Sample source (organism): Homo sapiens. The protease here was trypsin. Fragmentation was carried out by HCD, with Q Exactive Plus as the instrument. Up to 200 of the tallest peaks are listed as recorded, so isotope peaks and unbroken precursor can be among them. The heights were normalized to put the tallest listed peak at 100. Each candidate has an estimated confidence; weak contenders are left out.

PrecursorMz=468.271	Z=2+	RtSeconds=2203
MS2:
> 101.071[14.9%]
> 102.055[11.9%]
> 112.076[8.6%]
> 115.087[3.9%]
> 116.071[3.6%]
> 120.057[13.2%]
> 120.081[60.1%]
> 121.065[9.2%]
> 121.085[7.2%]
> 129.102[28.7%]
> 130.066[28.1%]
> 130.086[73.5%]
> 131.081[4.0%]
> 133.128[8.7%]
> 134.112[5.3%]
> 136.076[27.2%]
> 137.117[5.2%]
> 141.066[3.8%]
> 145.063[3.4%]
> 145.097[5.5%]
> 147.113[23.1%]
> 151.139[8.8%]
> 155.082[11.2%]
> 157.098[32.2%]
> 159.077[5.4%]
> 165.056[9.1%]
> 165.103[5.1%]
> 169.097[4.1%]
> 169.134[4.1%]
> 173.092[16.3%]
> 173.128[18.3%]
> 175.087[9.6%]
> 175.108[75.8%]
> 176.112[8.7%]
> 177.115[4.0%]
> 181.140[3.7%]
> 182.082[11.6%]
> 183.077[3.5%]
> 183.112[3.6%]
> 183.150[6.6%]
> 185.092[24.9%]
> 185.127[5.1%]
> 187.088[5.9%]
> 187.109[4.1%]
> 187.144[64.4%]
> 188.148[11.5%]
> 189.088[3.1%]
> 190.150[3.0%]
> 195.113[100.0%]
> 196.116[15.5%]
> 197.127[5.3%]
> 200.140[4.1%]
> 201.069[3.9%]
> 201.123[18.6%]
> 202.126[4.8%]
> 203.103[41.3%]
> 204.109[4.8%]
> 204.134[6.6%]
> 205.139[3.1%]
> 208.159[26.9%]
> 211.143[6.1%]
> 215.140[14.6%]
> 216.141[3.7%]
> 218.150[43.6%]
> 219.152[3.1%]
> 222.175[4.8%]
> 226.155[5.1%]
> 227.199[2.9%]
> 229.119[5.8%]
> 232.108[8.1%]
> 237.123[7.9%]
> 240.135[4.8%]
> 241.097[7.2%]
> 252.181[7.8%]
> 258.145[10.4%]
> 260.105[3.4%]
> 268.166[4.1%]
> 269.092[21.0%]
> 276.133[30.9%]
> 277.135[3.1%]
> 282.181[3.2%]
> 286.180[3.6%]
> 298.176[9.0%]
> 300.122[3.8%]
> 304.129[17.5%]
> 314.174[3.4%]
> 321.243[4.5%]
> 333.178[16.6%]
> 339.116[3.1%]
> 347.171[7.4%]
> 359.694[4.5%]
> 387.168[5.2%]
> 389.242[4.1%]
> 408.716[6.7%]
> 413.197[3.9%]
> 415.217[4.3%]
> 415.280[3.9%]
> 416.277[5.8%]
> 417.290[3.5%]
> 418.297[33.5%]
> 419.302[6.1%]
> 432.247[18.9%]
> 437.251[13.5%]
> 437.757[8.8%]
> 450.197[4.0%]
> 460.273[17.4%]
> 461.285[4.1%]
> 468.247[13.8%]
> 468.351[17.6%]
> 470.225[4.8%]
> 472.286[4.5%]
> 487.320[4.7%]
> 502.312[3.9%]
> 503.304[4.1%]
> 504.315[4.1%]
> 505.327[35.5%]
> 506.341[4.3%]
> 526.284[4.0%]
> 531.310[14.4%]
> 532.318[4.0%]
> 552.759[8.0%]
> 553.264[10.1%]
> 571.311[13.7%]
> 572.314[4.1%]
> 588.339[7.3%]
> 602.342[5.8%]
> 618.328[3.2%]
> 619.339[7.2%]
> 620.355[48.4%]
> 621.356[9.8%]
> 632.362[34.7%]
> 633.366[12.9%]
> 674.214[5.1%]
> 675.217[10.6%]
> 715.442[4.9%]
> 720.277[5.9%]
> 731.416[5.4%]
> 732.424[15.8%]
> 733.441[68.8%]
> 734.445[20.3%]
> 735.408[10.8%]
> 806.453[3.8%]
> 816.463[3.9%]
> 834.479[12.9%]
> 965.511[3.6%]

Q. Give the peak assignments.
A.
151.139  y1 +K(+4)
208.159  y2 +G
321.243  y3 +L
418.297  y4 +P
505.327  y5 +S
620.355  y6 +D
733.441  y7 +L
834.479  y8 +T
203.103  b2 +TT
133.128  y1-H2O
134.112  y1-NH3
190.150  y2-H2O
487.320  y5-H2O
602.342  y6-H2O
816.463  y8-H2O
185.092  b2-H2O
298.176  b3-H2O
413.197  b4-H2O
175.108  a2
268.166  int PLG
176.112  a2 M+1
204.109  b2 M+1
419.302  y4 M+1
621.356  y6 M+1
734.445  y7 M+1

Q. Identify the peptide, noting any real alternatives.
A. TTLDSPLGK(+4) (prob. 99%)

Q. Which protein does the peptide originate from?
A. Methylated-DNA--protein-cysteine methyltransferase (MGMT, P16455), residues 10 to 18.

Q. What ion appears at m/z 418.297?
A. The peak at m/z 418.297 is y4: the last 4 residues (PLGK), charge 1+.